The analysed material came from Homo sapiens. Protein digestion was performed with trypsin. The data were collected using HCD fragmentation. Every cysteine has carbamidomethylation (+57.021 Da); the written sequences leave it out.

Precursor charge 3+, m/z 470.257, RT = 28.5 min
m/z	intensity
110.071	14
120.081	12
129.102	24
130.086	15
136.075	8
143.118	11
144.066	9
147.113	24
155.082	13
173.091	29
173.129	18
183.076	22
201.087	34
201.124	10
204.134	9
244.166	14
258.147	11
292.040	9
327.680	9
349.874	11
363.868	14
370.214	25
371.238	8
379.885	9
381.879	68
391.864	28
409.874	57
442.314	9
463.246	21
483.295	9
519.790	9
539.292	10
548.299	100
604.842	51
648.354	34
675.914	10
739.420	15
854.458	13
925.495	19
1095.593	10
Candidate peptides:
1) [Acetyl]-ASLGLADHRELGK (0.99)
Modified residues: acetylation on the N-terminus | Calculated monoisotopic mass: 1407.7470 Da | Backbone bonds with an ion: 8 of 12 | Protein: Nck-associated protein 1 (NCKAP1, Q9Y2A7) | Protein positions: 502-514 | Residues the ladder does not order: A6-D7, H8-L11
Fragment annotation:
110.071	14	immonium H
120.081	12	?
129.102	24	y1-H2O
130.086	15	y1-NH3
136.075	8	?
143.118	11	?
144.066	9	?
147.113	24	y1
155.082	13	?
173.091	29	a2
173.129	18	int SL-CO
183.076	22	b2-H2O
201.087	34	b2
201.124	10	int SL
204.134	9	y2
244.166	14	?
258.147	11	int SLG
292.040	9	?
327.680	9	?
349.874	11	?
363.868	14	?
370.214	25	y6^2
371.238	8	?
379.885	9	?
381.879	68	?
391.864	28	?
409.874	57	?
442.314	9	?
463.246	21	y8^2
483.295	9	?
519.790	9	y9^2
539.292	10	y10-H2O^2
548.299	100	y10^2
604.842	51	y11^2
648.354	34	y12^2
675.914	10	?
739.420	15	y6
854.458	13	?
925.495	19	y8
1095.593	10	y10